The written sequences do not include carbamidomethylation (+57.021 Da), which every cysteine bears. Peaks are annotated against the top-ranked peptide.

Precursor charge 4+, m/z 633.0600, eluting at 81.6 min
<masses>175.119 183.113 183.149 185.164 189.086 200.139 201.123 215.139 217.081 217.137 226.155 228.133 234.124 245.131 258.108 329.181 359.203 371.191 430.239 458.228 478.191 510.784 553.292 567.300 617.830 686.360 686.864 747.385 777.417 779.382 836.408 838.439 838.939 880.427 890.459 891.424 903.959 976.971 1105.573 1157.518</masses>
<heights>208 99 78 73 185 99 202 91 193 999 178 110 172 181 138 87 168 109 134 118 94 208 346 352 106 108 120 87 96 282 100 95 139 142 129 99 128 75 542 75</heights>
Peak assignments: 175.119 = y1; 359.203 = y3; 430.239 = y4; 567.300 = y5; 779.382 = y7; 880.427 = y8; 1105.573 = y10; 553.292 = y10^2; 838.439 = y15^2; 903.959 = y16^2; 245.131 = b2; 217.137 = a2; 183.113 = internal LS-18; 189.086 = internal SE-28; 201.123 = internal LS; 217.081 = internal SE; 226.155 = internal PK; 258.108 = internal QE; 329.181 = internal SLQ; 371.191 = internal LQE; 838.939 = y15^2 isotope
Ranked matches:
* MLSEN[+0.9840]FMSLQEIPKTPDHAPSR (0.75)
* MLSENFMSLQEIPKTPDHAPSR selected as M+1 (0.10)
Either deamidation, or the instrument picked a heavier isotope.
Organism: Homo sapiens; Neutral mass: 2528.211 Da

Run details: The specimen is from Homo sapiens. Digest: trypsin. The fragments were produced by HCD.